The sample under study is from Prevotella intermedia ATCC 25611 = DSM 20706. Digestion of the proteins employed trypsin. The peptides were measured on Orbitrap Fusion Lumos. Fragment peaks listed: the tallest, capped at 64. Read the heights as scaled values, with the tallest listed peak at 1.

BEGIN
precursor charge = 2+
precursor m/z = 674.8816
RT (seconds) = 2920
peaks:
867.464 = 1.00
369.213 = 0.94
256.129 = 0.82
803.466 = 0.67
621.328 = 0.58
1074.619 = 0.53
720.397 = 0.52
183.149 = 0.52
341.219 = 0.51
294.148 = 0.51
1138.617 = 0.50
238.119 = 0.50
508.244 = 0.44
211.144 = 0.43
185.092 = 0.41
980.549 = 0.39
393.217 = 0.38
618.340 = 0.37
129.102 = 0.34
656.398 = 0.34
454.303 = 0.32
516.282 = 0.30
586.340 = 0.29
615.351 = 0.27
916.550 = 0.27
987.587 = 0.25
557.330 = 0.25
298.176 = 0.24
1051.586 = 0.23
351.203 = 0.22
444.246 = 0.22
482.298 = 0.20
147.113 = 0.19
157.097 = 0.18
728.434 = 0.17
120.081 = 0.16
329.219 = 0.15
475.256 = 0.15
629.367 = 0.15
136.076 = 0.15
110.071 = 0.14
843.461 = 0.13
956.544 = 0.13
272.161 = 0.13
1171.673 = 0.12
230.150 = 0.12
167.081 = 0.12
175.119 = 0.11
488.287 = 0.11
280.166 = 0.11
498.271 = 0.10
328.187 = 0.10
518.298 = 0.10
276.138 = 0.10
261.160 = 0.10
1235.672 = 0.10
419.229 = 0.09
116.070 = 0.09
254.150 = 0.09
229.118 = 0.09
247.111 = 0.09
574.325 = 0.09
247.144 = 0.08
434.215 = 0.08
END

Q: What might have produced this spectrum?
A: LPSALFVIDVM(ox)K
Confidence: almost certain
Not ruled out: nothing close

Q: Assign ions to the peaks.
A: 867.46 -> y7; 369.21 -> b4; 256.13 -> internal PSA; 803.47 -> y7-CH4SO; 621.33 -> y5; 1074.62 -> y10-CH4SO; 720.40 -> y6; 183.15 -> a2; 341.22 -> a4; 294.15 -> y2; 1138.62 -> y10; 238.12 -> internal PSA-H2O; 508.24 -> y4; 211.14 -> b2; 185.09 -> internal PS; 980.55 -> y8; 393.22 -> y3; 618.34 -> y11^2+; 129.10 -> y1-H2O; 656.40 -> y6-CH4SO; 454.30 -> a5; 516.28 -> internal PSALF; 586.34 -> y11-CH4SO^2+; 615.35 -> internal PSALFV; 916.55 -> y8-CH4SO; 987.59 -> y9-CH4SO; 557.33 -> y5-CH4SO; 298.18 -> b3; 1051.59 -> y9; 351.20 -> b4-H2O; 444.25 -> y4-CH4SO; 482.30 -> b5; 147.11 -> y1; 157.10 -> internal PS-CO; 728.43 -> b7; 120.08 -> immonium F; 329.22 -> y3-CH4SO; 475.26 -> internal FVID; 629.37 -> b6; 956.54 -> b9; 272.16 -> internal SAL; 1171.67 -> y11-CH4SO; 230.15 -> y2-CH4SO; 167.08 -> internal PS-H2O; 280.17 -> b3-H2O; 328.19 -> internal VID; 276.14 -> y2-H2O; 261.16 -> internal LF; 1235.67 -> y11; 419.23 -> internal SALF; 254.15 -> internal SAL-H2O; 229.12 -> internal ID; 247.11 -> internal VM(ox); 247.14 -> internal FV